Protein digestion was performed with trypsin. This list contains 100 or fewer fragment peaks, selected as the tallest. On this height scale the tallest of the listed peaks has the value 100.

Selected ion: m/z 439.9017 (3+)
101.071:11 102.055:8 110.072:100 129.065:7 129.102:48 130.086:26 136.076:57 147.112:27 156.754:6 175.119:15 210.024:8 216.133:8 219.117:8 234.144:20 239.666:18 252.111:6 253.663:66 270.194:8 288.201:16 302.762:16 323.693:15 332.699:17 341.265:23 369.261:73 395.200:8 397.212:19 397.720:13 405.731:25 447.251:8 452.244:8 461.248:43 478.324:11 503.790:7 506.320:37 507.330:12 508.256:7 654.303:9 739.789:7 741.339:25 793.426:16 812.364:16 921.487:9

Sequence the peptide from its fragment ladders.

At charge 3+, a precursor m/z of 439.9017 gives a neutral mass of 1316.683 Da.

y ions in order from the C-terminus, measured from water plus a proton (19.018):
y1 147.112: +128.094 = K
y2 234.144: +87.032 = S
y3 397.212: +163.068 = Y
y5 654.303: +257.091 = possibly C(+57.02) + P, or E + Q
y6 741.339: +87.036 = S
Last y ion to whole peptide (MH+): 576.35 = an unassigned stretch

Take a proton (1.007) as the start and read the b series from the N-terminus:
b2 270.194: +269.187 = possibly L/I + R
b3 369.261: +99.067 = V
b4 506.320: +137.059 = H
b 793.426: +287.106 = an unassigned stretch
b 921.487: +128.061 = Q
Interval from the last b ion to the full peptide (MH+ less H2O): 378.19 = an unassigned stretch

Between the cleavages of b 506.320 and y 741.339, by the precursor mass: 71.04 = A
Between the cleavages of b 793.426 and y 654.303, by the precursor mass: 129.03 = E

Combined: (269.187 Da)VHASEQYSK. These steps give only the mass of each gap.

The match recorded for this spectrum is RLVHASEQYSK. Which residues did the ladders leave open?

269.187 = RL (calculated 269.185)
Its calculated mass is 1316.684 Da, and the precursor gives 1316.683.

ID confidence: very strong
Annotated peaks: {"101.07": "immonium Q", "102.06": "immonium E", "110.07": "immonium H", "129.10": "y_1-H2O", "130.09": "y_1-NH3", "136.08": "immonium Y", "147.11": "y_1", "216.13": "y_2-H2O", "234.14": "y_2", "253.66": "b_4++", "270.19": "b_2", "323.69": "b_6-H2O++", "332.70": "b_6++", "341.27": "a_3", "369.26": "b_3", "395.20": "internal-VHAS", "397.21": "y_3", "452.24": "b_8-H2O++", "461.25": "b_8++", "478.32": "a_4", "506.32": "b_4", "654.30": "y_5", "741.34": "y_6", "793.43": "b_7", "921.49": "b_8"}